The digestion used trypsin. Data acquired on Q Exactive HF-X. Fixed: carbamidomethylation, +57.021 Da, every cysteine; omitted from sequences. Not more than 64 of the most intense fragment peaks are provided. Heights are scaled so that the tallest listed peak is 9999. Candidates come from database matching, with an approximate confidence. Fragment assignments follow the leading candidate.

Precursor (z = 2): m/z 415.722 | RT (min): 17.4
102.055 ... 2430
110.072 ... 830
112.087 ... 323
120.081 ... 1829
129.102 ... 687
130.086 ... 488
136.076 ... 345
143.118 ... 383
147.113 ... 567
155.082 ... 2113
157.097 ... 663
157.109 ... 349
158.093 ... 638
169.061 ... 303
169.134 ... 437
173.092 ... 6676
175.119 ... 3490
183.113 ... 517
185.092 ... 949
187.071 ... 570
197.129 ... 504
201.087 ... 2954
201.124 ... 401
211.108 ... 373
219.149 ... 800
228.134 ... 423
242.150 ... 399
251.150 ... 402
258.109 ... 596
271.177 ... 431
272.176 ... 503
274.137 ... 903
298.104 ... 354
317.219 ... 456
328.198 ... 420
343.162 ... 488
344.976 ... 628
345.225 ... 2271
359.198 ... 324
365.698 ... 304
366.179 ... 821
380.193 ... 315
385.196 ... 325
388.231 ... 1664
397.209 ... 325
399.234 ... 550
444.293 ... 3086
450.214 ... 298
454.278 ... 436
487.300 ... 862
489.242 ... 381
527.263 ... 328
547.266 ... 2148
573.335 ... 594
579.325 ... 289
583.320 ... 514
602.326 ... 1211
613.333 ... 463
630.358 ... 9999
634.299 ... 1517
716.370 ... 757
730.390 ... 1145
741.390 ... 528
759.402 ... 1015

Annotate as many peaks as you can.
mz,ion
175.119,y1
345.225,y3
444.293,y4
573.335,y5
630.358,y6
759.402,y7
201.087,b2
258.109,b3
157.109,y1-H2O
158.093,y1-NH3
271.177,y2-NH3
328.198,y3-NH3
613.333,y6-NH3
741.390,y7-H2O
173.092,a2
129.102,int. VG-CO
157.097,int. VG
169.061,int. EG-H2O
187.071,int. EG
343.162,int. GEVG
102.055,immonium E
112.087,immonium R-NH3

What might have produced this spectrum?
AEGEVGLR - 99%